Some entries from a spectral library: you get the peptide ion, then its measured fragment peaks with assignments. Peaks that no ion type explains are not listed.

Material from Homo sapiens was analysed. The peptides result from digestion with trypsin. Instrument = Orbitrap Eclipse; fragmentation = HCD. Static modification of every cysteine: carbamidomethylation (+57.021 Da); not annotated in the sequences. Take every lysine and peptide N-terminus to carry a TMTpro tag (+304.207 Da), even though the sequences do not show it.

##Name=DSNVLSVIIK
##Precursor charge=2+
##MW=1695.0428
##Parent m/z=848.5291
m/z 305.214, y 65, id cleaved tag;
m/z 420.241, y 36, id b1;
m/z 451.320, y 100, id y1;
m/z 507.274, y 14, id b2;
m/z 564.404, y 35, id y2;
m/z 621.316, y 60, id b3;
m/z 677.488, y 22, id y3;
m/z 692.390, y 38, id a4;
m/z 720.385, y 52, id b4;
m/z 833.469, y 29, id b5;
m/z 863.589, y 13, id y5;
m/z 902.489, y 29, id b6-H2O;
m/z 903.493, y 32, id b6-H2O isotope;
m/z 920.501, y 27, id b6;
m/z 921.503, y 31, id b6 isotope;
m/z 1001.559, y 22, id b7-H2O;
m/z 1002.562, y 26, id b7-H2O isotope;
m/z 1019.567, y 17, id b7;
m/z 1020.571, y 18, id b7 isotope;
m/z 1132.654, y 13, id b8
Match confidence: 99%

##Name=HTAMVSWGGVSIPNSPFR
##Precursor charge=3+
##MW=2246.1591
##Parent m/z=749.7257
m/z 120.080, y 4, id imm F;
m/z 159.091, y 33, id imm W;
m/z 175.118, y 10, id y1;
m/z 212.102, y 4, id internal PN;
m/z 221.639, y 7, id b1++;
m/z 246.123, y 6, id internal SW-CO;
m/z 263.158, y 33, id b2-H2O++;
m/z 272.163, y 33, id b2++;
m/z 274.118, y 5, id internal SW;
m/z 298.676, y 39, id b3-H2O++;
m/z 299.134, y 6, id internal PNS;
m/z 301.128, y 5, id internal WGG;
m/z 305.213, y 6, id cleaved tag;
m/z 307.682, y 100, id b3++;
m/z 359.186, y 5, id y6++;
m/z 373.202, y 55, id b4++;
m/z 402.212, y 15, id y3-NH3;
m/z 414.277, y 5, id a1;
m/z 419.238, y 8, id y3;
m/z 422.736, y 18, id b5++;
m/z 442.272, y 22, id b1;
m/z 457.246, y 42, id b6-H2O++;
m/z 466.252, y 20, id b6++;
m/z 489.244, y 6, id y4-NH3;
m/z 506.270, y 5, id y4;
m/z 543.319, y 13, id b2;
m/z 550.286, y 5, id b7-H2O++;
m/z 578.796, y 20, id b8-H2O++;
m/z 587.801, y 7, id b8++;
m/z 596.345, y 6, id b3-H2O;
m/z 607.307, y 7, id b9-H2O++;
m/z 614.356, y 35, id b3;
m/z 616.312, y 8, id b9++;
m/z 620.313, y 7, id y5;
m/z 700.339, y 17, id y6-NH3;
m/z 717.365, y 80, id y6;
m/z 745.396, y 38, id b4;
m/z 816.469, y 4, id a5;
m/z 830.448, y 13, id y7;
m/z 844.463, y 22, id b5;
m/z 913.485, y 18, id b6-H2O;
m/z 917.480, y 53, id y8;
m/z 931.495, y 13, id b6;
m/z 1016.548, y 9, id y9;
m/z 1073.568, y 26, id y10;
m/z 1130.589, y 63, id y11;
m/z 1316.668, y 14, id y12;
m/z 1403.699, y 16, id y13
Match confidence: 99%